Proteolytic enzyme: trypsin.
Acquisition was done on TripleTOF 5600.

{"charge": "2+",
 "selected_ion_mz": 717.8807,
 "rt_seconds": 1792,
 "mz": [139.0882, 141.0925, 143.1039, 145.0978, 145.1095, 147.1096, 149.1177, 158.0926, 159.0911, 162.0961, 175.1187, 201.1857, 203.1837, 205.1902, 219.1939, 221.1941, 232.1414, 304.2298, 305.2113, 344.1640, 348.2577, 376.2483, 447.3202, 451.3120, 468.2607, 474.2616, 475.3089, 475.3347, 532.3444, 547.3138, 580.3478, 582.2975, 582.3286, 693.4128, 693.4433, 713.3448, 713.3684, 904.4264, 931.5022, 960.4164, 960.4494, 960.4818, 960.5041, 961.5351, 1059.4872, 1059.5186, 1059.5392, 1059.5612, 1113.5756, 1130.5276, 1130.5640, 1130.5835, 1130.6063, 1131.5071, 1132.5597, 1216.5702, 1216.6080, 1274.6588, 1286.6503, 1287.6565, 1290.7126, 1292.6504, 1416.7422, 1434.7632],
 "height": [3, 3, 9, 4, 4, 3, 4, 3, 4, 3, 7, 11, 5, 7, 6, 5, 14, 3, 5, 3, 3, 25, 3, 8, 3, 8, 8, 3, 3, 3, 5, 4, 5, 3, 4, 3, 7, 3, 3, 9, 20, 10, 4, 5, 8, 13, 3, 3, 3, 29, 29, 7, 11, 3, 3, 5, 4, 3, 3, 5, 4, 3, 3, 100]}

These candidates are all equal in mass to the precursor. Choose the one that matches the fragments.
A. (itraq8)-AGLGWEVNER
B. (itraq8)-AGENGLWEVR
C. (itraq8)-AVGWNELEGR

C
b and y ion matches: 3 for A, 3 for B and 8 for C.

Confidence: 99%
Fragment matches: y1 +R 175.1187, y2 +G 232.1414, y4 +LE 474.2616, y8 960.4494, y9 +V 1059.5186, b1 +(itraq8)-A 376.2483, b2 +V 475.3089, b3 +G 532.3444, y1-NH3 158.0926, a1 348.2577, a2 447.3202, precursor 1434.7632, imm W 159.0911, tag ion 305.2113